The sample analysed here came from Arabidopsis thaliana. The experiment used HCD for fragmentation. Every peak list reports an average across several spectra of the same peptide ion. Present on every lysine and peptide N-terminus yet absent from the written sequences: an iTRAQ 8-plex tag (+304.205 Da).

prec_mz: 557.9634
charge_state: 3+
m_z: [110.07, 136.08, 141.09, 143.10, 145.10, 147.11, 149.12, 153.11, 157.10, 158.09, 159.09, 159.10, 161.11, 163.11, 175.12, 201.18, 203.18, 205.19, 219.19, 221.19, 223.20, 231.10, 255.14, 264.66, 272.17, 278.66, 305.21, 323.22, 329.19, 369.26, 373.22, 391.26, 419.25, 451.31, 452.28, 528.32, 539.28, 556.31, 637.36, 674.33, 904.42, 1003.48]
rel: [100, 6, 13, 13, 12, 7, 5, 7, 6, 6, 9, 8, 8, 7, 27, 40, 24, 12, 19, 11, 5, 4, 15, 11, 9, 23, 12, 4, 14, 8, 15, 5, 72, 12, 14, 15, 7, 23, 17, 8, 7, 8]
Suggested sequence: NHIVTEWDTPR 99%
Modifications: only the fixed ones | Molecular formula: C67[13C]7H114N21[15N]O22 | Calculated mass: 1670.8683 Da | Bond coverage: 8 of 10 | Organism: Arabidopsis thaliana | Residues whose order the peaks leave open: T5-E6, W7-D8
Ion assignments:
- 110.07: imm H
- 158.09: y1-NH3
- 159.09: imm W
- 175.12: y1
- 231.10: int. TE
- 255.14: y2-NH3
- 272.17: y2
- 278.66: b2^2+
- 305.21: cleaved tag
- 373.22: y3
- 391.26: a1
- 419.25: b1
- 528.32: a2
- 539.28: b2-NH3
- 556.31: b2
- 674.33: y5
- 904.42: y7
- 1003.48: y8